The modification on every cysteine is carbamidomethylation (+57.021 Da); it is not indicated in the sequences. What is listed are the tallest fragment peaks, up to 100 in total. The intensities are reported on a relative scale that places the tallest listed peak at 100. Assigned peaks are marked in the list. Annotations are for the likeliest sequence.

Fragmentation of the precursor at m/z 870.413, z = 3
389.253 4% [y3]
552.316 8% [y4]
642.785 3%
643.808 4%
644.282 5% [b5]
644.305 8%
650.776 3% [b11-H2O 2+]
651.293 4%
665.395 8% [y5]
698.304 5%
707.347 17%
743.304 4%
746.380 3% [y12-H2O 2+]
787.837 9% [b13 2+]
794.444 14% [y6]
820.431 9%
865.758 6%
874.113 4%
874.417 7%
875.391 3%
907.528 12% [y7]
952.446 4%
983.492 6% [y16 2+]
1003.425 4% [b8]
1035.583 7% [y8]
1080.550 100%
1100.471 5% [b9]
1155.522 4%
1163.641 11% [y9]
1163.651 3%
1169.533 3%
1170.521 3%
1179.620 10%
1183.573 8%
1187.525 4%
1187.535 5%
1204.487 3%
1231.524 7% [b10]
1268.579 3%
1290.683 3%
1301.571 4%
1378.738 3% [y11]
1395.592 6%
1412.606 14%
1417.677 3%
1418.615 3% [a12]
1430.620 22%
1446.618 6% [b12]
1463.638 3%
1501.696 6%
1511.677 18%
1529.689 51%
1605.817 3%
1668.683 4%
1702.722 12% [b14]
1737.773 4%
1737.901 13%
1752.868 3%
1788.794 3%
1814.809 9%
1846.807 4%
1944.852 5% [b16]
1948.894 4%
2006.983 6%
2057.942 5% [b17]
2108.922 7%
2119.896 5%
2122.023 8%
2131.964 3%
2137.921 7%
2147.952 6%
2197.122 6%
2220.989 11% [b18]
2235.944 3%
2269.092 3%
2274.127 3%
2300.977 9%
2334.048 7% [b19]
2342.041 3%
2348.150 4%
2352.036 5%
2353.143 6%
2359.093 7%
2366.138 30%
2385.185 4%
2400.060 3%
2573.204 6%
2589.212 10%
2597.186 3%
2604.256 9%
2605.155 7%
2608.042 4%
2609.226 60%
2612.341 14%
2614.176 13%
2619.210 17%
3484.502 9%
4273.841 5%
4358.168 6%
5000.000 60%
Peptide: YNQTHPDFPMSQQQIELYITR (very likely)
PTMs: none
Intensity explained: 17%
Bonds covered: 12 of 20
Measured neutral mass: 2608.217 Da
Residues the ladder does not order: Y1-H5, P6-F8, S11-Q12, T20-R21

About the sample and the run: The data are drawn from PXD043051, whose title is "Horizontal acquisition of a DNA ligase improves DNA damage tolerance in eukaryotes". Sample species: Adineta vaga. The protease here was trypsin. Spectra from timsTOF Pro.